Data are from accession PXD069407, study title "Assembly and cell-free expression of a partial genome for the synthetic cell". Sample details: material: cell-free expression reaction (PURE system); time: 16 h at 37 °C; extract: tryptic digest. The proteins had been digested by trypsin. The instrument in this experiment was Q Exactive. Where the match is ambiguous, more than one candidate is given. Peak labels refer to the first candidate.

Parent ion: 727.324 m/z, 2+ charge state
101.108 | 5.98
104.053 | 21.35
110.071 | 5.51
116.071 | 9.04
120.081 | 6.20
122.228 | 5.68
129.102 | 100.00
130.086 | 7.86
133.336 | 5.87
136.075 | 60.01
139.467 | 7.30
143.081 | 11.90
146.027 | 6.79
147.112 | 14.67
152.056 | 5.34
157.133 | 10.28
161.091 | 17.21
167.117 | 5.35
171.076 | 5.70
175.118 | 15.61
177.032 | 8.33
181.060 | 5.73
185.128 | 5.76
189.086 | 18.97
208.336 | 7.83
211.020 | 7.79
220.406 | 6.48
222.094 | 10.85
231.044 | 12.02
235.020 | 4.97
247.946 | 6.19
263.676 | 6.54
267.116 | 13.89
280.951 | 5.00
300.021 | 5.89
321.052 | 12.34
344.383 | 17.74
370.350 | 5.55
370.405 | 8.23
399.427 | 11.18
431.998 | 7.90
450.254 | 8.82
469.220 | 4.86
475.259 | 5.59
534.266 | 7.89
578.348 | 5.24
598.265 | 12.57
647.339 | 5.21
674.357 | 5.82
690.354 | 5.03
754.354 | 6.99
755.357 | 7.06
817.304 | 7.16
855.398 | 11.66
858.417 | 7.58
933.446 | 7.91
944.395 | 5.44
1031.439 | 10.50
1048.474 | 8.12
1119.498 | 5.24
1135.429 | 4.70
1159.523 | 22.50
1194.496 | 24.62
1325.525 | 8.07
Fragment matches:
147.112,y1+
450.254,y4+
944.395,y8+
1031.439,y9+
1194.496,y10+
1325.525,y11+
129.102,y1-H2O+
130.086,y1-NH3+
101.108,a1+
104.053,immonium M
120.081,immonium F
136.075,immonium Y
Leading candidate: KMYSCDFETTTK
Estimated probability: 0.99
Close rivals: -
Chemical formula: C62H96N14O22S2
Theoretical neutral mass: 1452.6265 Da
Explained intensity: 38%
Bond coverage: 6 of 11
Protein match: DNA polymerase (2, P03680)
Protein positions: 7-18
Measured neutral mass: 1452.633 Da
Order not fixed by the main ion series: C5-E8